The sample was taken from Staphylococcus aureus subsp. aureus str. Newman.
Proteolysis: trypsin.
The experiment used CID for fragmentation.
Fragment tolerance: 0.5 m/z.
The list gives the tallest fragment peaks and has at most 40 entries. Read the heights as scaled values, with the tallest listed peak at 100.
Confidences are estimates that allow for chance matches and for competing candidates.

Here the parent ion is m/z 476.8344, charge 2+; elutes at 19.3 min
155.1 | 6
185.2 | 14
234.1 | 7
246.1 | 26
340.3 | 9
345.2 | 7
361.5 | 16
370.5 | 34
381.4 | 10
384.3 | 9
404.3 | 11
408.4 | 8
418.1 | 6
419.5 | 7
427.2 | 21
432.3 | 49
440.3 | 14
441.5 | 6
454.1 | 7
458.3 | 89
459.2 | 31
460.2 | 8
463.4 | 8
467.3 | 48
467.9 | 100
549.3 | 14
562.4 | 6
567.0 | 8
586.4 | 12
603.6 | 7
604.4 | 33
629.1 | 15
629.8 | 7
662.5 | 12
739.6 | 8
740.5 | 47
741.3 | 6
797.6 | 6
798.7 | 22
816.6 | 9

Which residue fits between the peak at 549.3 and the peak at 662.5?
Between the peaks lies a gap of 113.2, matching leucine or isoleucine (L/I), for which the residue mass is 113.1.

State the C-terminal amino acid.
Lysine [K].

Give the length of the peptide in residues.
Residues: 8.

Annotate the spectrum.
{"155.1": "y1", "185.2": "a2", "404.3": "y3", "427.2": "y7(2+)", "467.9": "prec-H2O(2+)", "549.3": "b5", "586.4": "y5-H2O", "604.4": "y5", "662.5": "b6", "740.5": "y6", "798.7": "b7"}

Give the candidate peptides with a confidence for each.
{"VLK(+8)AELK(+8)K(+8)": "99%"}

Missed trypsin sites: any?
No, none.